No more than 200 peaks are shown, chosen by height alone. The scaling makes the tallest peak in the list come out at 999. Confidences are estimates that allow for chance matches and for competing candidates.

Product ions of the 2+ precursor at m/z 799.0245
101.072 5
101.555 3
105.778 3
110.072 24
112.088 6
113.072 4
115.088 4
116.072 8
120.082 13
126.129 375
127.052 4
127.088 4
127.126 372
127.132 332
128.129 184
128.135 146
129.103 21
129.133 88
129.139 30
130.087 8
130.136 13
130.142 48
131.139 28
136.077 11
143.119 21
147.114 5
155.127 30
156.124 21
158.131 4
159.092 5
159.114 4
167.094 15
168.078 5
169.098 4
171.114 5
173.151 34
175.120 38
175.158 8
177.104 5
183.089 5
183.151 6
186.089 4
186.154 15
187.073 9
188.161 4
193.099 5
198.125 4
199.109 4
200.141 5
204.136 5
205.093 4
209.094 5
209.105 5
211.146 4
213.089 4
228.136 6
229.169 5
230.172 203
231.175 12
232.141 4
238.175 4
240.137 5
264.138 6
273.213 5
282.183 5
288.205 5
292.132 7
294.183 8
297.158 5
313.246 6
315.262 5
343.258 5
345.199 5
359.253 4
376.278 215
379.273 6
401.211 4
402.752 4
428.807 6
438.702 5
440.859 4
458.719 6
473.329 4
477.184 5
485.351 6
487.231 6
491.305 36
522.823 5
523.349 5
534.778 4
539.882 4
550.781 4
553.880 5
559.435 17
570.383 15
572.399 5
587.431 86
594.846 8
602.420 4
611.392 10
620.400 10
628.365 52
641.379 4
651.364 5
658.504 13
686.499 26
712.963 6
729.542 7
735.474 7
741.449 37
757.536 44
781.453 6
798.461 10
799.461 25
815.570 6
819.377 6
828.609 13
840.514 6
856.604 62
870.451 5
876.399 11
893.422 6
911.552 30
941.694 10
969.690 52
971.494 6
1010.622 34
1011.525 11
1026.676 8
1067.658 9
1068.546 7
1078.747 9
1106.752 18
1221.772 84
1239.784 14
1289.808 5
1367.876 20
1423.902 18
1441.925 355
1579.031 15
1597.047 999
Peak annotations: 1597.047 [prec]; 126.129 [reporter ion]; 127.126 [reporter ion]; 127.132 [reporter ion]; 376.278 [y1]; 230.172 [intact tag]; 128.129 [reporter ion]; 128.135 [reporter ion]; 129.133 [reporter ion]; 587.431 [b1]; 1221.772 [b7]; 856.604 [b4]; 628.365 [y3]; 969.690 [b5]; 130.142 [reporter ion]; 757.536 [b3]; 741.449 [y4]; 491.305 [y2]; 1010.622 [y7]; 911.552 [y6]; 129.139 [reporter ion]; 131.139 [reporter ion]; 686.499 [b2]; 110.072 [immonium H]; 1106.752 [b6]; 559.435 [a1]; 828.609 [a4]; 658.504 [a2]; 130.136 [reporter ion]; 231.175 [intact tag iso1]; 611.392 [b7++]; 941.694 [a5]; 1078.747 [a6]; 729.542 [a3]; 840.514 [y5]; 485.351 [b5++]; 428.807 [b4++]; 553.880 [b6++]; 359.253 [y1-NH3]
Ranking:
1. [TMT6plex]-K[TMT6plex]VAVLHDK[TMT6plex] 99%
PTMs: a TMT 6/10/11-plex tag on the N-terminus, a TMT 6/10/11-plex tag on K1 and a TMT 6/10/11-plex tag on K8 | Chemical formula: C65[13C]12H132N15[15N]3O17 | Precursor mass error: +0.8 ppm | Intensity explained: 77% | Bond coverage: 7 of 7 | Protein match: ABC-type transporter, periplasmic component: HAAT family (livK1, Q0K8G3) | Residues the ladder does not order: none

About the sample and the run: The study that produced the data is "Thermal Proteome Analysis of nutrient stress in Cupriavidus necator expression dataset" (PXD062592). Sample species: Cupriavidus necator H16. Sample conditions: strain: H16; material: cells. Digestion was done with trypsin. Spectra were acquired on Q Exactive. Where isotope peaks gave a fragment's charge, it was converted to its singly charged m/z.